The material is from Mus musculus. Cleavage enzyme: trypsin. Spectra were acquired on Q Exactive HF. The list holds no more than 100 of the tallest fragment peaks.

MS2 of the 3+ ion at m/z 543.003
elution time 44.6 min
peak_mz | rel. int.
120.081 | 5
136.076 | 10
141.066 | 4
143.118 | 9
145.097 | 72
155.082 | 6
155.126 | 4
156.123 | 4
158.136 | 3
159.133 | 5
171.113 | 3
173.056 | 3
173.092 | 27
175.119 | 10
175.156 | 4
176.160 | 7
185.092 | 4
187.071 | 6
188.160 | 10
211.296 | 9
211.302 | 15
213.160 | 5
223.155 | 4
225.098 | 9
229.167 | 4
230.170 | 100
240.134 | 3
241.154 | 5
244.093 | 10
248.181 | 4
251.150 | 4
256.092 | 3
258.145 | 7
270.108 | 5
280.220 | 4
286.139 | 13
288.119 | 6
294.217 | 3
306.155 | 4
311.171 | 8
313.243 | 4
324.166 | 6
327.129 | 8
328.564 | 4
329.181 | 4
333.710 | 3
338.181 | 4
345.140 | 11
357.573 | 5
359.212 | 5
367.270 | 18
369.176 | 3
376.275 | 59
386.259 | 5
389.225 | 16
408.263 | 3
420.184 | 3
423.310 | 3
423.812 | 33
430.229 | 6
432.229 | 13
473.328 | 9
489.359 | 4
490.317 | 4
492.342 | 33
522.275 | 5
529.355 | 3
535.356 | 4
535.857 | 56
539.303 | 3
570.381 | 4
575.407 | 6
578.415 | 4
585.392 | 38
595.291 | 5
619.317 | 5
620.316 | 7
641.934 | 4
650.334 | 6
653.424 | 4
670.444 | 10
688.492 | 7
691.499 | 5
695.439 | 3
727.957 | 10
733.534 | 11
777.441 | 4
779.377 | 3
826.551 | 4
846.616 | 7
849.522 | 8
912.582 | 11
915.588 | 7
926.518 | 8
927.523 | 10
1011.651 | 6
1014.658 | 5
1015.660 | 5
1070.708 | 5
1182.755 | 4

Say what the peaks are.
mz,ion
143.118,int GI-CO
145.097,a(2)+
155.082,b(2)-H2O+
171.113,int GI
173.056,int DG
173.092,b(2)+
187.071,int AD
213.160,int IV
223.155,int HL-CO
225.098,int SH
230.170,cleaved tag
244.093,int ADG
251.150,int HL
270.108,b(3)-H2O+
286.139,int DGI
288.119,b(3)+
306.155,int VSH-H2O
324.166,int VSH
327.129,b(4)-H2O+
338.181,int SHL
345.140,b(4)+
367.270,y(2)++
376.275,y(1)+
423.812,y(3)++
492.342,y(4)++
535.857,y(5)++
585.392,y(6)++
641.934,y(7)++
670.444,y(8)++
695.439,int SHLK(tmt)
727.957,y(9)++
733.534,y(2)+
846.616,y(3)+
1070.708,y(5)+

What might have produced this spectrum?
TADGIVSHLK(tmt)K(tmt) (prob. 99%)